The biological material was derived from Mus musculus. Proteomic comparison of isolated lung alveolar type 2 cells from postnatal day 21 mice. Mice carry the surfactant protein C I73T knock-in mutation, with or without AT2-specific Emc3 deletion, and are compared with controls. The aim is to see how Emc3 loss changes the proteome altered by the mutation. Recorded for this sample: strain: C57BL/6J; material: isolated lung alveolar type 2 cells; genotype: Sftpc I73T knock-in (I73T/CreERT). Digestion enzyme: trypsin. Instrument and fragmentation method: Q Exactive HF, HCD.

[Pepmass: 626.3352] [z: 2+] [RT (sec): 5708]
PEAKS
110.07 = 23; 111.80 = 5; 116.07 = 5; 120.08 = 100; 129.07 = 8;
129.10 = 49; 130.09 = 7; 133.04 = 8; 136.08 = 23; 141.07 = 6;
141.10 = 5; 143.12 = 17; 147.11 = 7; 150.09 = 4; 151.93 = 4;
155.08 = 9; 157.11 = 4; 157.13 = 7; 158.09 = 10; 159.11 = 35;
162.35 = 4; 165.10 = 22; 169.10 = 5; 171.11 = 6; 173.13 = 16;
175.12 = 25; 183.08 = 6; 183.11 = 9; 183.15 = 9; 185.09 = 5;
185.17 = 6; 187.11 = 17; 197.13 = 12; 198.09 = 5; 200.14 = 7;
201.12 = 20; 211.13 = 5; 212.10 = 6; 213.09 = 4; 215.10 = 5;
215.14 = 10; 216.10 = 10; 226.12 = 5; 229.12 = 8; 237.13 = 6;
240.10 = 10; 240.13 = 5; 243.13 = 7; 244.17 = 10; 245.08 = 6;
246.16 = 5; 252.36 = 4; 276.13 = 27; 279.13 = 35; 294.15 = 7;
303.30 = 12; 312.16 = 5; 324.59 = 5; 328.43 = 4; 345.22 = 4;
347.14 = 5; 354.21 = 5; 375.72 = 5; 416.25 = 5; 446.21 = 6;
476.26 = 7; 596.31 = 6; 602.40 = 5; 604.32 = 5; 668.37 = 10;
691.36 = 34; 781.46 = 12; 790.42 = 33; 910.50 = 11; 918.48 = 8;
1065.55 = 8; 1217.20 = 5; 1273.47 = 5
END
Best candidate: SVFQVSQMVAR [0.90]
Intensity explained: 35%
Bonds covered: 9 of 10
Protein: Carbonyl reductase [NADPH] 2 (Cbr2, P08074)
Position in protein: 110-120
Organism: Mus musculus
Labelled peaks:
120.08: immonium F
159.11: a2
691.36: y6
790.42: y7
175.12: y1
187.11: b2
158.09: y1-17
1065.55: y9
918.48: y8
476.26: y4
446.21: internal VSQM
246.16: y2
169.10: b2-18
347.14: internal SQM
604.32: y5
345.22: y3
157.11: y1-18